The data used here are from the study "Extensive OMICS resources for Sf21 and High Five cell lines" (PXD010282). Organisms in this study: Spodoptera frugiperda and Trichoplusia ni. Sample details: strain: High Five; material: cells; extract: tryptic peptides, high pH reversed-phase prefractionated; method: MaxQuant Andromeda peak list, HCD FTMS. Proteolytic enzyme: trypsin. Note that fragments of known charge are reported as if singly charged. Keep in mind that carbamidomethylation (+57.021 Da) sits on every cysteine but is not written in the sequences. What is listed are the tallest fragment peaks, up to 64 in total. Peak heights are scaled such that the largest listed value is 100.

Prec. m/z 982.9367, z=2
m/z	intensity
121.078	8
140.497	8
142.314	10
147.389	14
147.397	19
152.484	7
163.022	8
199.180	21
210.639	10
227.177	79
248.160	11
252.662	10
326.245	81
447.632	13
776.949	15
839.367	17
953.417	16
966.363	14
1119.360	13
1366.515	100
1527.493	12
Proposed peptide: LIVICPSSEDDDEEDTK
Certainty: high
Molecular formula: C80H129N19O36S | Intensity explained: 63% | Bond coverage: 5 of 16 | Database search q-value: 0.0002 | Stretches of unproven order: I4-C5, P6-E9, D10-D15, T16-K17
Peaks accounted for: 199.180 (a_2+), 227.177 (b_2+), 248.160 (y_2+), 326.245 (b_3+), 966.363 (y_8+), 1366.515 (y_12+)